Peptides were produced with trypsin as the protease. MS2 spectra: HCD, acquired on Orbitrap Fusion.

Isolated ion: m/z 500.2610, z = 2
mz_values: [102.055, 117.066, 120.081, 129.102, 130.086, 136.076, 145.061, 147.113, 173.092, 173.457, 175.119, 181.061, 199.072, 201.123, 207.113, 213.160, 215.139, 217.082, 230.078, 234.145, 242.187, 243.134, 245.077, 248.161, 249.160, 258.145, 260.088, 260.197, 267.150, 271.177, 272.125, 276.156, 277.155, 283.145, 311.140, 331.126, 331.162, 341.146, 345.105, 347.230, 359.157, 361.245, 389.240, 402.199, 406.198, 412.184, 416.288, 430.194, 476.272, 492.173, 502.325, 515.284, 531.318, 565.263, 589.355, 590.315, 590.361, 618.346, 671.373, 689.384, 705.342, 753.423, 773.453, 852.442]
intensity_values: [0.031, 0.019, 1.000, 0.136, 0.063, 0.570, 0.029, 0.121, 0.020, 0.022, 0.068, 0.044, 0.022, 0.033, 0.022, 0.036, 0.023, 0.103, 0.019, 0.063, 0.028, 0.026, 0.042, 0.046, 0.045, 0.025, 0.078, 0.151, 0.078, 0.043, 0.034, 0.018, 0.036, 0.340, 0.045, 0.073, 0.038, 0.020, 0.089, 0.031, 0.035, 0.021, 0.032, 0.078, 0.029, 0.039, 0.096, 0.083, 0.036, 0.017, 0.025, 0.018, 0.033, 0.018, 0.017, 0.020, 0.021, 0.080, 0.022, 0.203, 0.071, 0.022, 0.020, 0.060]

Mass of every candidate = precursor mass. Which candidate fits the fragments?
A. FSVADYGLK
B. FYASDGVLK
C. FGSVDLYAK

Candidate B: FYASDGVLK. Tally of matched b and y ions: 3 for A, 8 for B and 2 for C.

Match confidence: 99%
Ion assignments: 147.113 (y1 +K), 260.197 (y2 +L), 416.288 (y4 +GV), 531.318 (y5 +D), 618.346 (y6 +S), 689.384 (y7 +A), 852.442 (y8 +Y), 311.140 (b2 +FY), 129.102 (y1-H2O), 130.086 (y1-NH3), 242.187 (y2-H2O), 671.373 (y7-H2O), 283.145 (a2), 213.160 (int(VL)), 260.088 (int(SDG)), 272.125 (int(DGV)), 331.126 (int(ASDG)), 359.157 (int(SDGV)), 120.081 (imm(F)), 136.076 (imm(Y))